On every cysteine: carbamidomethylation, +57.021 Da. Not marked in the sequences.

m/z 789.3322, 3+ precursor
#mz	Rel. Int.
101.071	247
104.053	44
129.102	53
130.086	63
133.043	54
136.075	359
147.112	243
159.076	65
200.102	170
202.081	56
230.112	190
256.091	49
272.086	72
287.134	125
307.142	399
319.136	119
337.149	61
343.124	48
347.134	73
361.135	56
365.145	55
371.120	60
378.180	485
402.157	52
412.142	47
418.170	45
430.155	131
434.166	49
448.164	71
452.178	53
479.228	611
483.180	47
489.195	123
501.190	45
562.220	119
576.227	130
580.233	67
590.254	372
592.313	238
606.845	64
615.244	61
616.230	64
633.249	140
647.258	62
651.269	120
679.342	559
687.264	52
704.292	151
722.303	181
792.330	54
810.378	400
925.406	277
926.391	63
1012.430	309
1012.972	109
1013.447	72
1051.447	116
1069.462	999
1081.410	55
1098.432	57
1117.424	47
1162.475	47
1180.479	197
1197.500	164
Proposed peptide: GGSYSQAASSDSAQGSDMSLTACK
P(correct): 99%
Chemical formula: C92H148N28O41S2 | Theoretical neutral mass: 2364.9798 Da | Explained intensity: 80% | Backbone bonds with an ion: 17 of 23 | Measured neutral mass: 2364.975 Da
Explained peaks: 101.071 is immonium Q, 104.053 is immonium M, 129.102 is y1-H2O+, 130.086 is y1-NH3+, 133.043 is immonium C(cam), 136.075 is immonium Y, 147.112 is y1+, 159.076 is AS internal, 200.102 is QA internal, 202.081 is b3+, 230.112 is AAS internal, 287.134 is SQA internal, 307.142 is y2+, 337.149 is a4+, 347.134 is b4-H2O+, 361.135 is ASSD internal, 365.145 is b4+, 378.180 is y3+, 402.157 is DSAQ internal, 434.166 is b5-H2O+, 452.178 is b5+, 479.228 is y4+, 562.220 is b6-H2O+, 580.233 is b6+, 590.254 is y11-H2O++, 592.313 is y5+, 651.269 is b7+, 679.342 is y6+, 704.292 is b8-H2O+, 722.303 is b8+, 810.378 is y7+, 925.406 is y8+, 1012.430 is y9+, 1051.447 is y10-H2O+, 1069.462 is y10+, 1081.410 is b12-NH3+, 1098.432 is b12+, 1180.479 is y11-NH3+

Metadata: Material from Homo sapiens was analysed. Recorded for this sample: material: colorectal tissue, microdissected cells (FFPE); clinical group: normal mucosa. Tandem mass spectra were obtained by HCD.